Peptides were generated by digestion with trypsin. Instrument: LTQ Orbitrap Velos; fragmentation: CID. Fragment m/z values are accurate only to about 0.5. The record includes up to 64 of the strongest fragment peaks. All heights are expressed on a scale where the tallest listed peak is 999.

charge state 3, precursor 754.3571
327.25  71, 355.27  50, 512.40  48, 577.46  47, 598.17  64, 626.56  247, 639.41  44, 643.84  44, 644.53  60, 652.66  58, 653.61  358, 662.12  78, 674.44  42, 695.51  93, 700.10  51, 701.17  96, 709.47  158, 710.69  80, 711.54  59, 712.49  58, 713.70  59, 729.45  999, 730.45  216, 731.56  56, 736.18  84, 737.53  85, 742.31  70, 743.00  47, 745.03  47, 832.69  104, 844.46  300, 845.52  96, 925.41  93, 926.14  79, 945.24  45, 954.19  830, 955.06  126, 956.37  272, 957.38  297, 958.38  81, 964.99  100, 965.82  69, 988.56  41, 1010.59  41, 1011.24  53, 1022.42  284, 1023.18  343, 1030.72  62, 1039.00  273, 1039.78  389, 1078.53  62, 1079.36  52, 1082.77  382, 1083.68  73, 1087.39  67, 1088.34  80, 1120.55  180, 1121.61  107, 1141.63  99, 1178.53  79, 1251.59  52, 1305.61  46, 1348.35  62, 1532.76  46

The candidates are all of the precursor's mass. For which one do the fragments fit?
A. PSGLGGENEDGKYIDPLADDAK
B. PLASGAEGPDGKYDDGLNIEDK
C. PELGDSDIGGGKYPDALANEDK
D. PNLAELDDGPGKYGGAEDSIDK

Result: A, PSGLGGENEDGKYIDPLADDAK.

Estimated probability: 99%
Fragment matches: 327.25 a4, 355.27 b4, 653.61 y12++, 709.47 b14++, 729.45 y7, 730.45 y7 13C, 832.69 y15++, 844.46 y8, 845.52 y8 13C, 925.41 y17++, 954.19 y18++, 956.37 b10, 957.38 y9, 958.38 y9 13C, 964.99 b19++, 1010.59 y19++, 1022.42 b20++, 1039.00 y20++, 1082.77 y21++, 1120.55 y10, 1121.61 y10 13C, 1141.63 b12, 1305.61 y12, 1532.76 b15